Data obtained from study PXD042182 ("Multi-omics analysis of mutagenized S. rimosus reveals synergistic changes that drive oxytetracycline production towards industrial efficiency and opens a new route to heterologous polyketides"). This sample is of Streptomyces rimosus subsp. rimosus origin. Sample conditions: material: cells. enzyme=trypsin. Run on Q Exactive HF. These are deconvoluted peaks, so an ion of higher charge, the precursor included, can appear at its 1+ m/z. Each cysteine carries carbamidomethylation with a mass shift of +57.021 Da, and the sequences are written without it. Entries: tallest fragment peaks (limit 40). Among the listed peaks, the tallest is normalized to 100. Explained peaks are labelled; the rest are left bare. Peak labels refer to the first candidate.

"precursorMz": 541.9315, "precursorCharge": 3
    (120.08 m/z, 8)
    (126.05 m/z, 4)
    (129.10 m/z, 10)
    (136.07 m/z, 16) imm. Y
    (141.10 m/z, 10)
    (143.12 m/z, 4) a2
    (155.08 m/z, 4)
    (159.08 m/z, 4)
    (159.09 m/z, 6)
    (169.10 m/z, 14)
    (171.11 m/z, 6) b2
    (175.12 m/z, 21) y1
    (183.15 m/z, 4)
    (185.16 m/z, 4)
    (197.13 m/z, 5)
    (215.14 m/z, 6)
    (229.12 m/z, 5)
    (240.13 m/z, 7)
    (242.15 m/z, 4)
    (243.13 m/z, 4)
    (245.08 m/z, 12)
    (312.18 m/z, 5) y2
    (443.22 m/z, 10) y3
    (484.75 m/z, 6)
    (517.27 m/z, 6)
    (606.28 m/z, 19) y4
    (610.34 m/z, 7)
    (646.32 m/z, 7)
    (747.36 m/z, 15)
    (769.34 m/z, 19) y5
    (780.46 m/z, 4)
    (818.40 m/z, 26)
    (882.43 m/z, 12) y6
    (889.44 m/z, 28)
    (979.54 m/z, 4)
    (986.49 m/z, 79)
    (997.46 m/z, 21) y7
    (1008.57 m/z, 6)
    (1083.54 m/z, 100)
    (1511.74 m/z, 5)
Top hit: LGVDEIDLYYMHR [confident, 99%]
Molecular formula: C73H110N18O22S
Calculated monoisotopic mass: 1622.7763 Da
Precursor mass error: -2.2 ppm
Cleavages seen: 8 of 12
Measured neutral mass: 1622.773 Da